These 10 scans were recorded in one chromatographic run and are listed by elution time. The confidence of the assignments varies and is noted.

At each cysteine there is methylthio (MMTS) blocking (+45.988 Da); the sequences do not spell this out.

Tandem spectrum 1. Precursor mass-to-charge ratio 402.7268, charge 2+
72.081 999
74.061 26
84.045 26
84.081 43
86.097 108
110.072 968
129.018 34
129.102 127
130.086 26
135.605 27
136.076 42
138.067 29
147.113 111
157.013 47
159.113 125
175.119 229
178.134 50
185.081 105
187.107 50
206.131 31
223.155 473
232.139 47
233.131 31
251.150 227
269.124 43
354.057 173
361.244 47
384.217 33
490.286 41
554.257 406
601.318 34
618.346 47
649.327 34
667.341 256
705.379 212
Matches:
* VSQETIK, 90%
Ions assigned: Imm-V 72.081; Imm-T 74.061; Imm-E-H2O 84.045; Imm-K-NH3 84.081; Imm-L/I 86.097; y1-H2O 129.102; y1-NH3 130.086; y1 147.113; a2 159.113; b2 187.107; y3 361.244; y4 490.286; y5-NH3 601.318; y5 618.346; y6 705.379

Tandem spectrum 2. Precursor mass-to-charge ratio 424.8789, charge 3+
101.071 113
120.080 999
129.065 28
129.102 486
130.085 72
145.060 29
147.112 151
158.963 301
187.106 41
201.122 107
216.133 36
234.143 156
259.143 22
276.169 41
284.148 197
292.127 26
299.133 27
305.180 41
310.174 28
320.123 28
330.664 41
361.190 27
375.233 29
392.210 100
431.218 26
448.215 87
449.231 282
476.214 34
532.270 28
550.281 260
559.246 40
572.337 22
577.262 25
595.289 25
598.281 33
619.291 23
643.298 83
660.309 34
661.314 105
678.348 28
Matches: unknown

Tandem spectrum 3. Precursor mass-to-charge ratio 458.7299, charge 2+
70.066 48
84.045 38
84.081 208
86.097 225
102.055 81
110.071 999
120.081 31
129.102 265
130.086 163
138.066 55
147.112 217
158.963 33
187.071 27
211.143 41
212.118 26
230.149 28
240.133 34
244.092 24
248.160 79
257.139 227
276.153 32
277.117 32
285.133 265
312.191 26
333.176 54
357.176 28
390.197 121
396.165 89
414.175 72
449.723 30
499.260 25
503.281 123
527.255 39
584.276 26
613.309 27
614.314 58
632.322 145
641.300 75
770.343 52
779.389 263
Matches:
* HFELGGEK, 99%
Ions assigned: Imm-E-H2O 84.045; Imm-K-NH3 84.081; Imm-L/I 86.097; Imm-E 102.055; Imm-H 110.071; Imm-F 120.081; y1-H2O 129.102; y1-NH3 130.086; y1 147.112; int. GE 187.071; int. GGE 244.092; a2 257.139; y2 276.153; int. FE 277.117; b2 285.133; y3 333.176; int. ELGG 357.176; y4 390.197; b3-H2O 396.165; b3 414.175; prec-H2O²⁺ 449.723; a4 499.260; y5 503.281; b4 527.255; b5 584.276; a6 613.309; y6-H2O 614.314; y6 632.322; b6 641.300; b7 770.343; y7 779.389

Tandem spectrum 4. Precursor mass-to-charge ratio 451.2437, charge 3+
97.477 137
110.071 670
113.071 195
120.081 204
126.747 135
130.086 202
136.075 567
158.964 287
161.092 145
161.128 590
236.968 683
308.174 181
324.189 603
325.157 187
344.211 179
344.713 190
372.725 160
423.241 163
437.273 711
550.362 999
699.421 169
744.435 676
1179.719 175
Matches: unidentified

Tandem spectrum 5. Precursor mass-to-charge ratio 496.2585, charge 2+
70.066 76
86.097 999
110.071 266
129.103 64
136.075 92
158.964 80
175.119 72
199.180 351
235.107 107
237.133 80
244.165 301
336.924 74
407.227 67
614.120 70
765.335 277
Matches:
* IINDEYPK, 75%
* another sequence or form, 25%
Ions assigned: Imm-P 70.066; Imm-L/I 86.097; y1-H2O 129.103; Imm-Y 136.075; a2 199.180; y2 244.165; y3 407.227; y6 765.335

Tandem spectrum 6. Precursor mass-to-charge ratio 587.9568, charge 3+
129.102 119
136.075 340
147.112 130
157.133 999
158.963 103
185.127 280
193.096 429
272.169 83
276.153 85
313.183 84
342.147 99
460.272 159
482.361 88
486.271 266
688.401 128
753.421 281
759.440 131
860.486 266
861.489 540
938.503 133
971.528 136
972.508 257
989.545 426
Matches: unassigned

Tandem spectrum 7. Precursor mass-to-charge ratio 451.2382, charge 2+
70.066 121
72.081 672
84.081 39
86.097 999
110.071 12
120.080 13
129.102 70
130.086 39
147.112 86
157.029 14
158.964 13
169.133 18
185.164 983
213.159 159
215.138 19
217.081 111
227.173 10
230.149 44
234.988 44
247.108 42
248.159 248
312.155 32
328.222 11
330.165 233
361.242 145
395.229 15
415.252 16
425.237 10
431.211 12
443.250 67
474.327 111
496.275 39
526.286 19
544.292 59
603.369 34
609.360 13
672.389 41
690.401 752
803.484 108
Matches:
* EYITFTK, 95%
Ions assigned: Imm-K-NH3 84.081; Imm-L/I 86.097; Imm-F 120.080; y1-H2O 129.102; y1-NH3 130.086; y1 147.112; y2-H2O 230.149; y2 248.159; y3 395.229; y4 496.275; y5 609.360

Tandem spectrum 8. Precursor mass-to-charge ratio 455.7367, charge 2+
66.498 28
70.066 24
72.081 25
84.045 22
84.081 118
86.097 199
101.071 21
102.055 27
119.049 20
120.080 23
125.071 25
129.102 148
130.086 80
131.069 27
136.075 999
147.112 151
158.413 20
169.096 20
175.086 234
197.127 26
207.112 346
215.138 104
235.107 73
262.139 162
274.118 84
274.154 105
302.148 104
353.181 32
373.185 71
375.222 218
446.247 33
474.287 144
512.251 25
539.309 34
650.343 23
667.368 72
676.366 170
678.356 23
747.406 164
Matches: unidentified

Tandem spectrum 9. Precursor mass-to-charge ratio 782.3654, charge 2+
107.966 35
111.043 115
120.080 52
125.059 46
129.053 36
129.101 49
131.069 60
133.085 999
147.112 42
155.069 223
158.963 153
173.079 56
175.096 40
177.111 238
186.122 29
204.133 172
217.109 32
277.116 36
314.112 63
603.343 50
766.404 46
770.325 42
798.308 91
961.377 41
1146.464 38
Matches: no peptide assigned

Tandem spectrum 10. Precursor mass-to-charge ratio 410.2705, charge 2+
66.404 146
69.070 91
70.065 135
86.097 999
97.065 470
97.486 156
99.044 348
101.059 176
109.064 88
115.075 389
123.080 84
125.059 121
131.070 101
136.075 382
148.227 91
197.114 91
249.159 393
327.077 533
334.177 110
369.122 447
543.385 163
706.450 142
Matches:
* LYGLLLK, 50%
* another sequence or form, 50%
Ions assigned: Imm-L/I 86.097; Imm-Y 136.075; a2 249.159; b3 334.177; y5 543.385; y6 706.450

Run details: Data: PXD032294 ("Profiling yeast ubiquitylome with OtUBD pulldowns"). In terms of species, the sample is from Saccharomyces cerevisiae. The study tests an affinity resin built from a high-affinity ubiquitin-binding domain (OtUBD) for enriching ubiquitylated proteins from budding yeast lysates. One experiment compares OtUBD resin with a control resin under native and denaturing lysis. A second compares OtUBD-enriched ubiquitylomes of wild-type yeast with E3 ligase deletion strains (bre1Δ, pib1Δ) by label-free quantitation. Experimental condition: material: whole cell lysate, affinity pulldown eluate; medium: YPD; time: mid-exponential phase. Enzyme used for proteolysis: trypsin. The mass spectrometer used for acquisition was Q Exactive.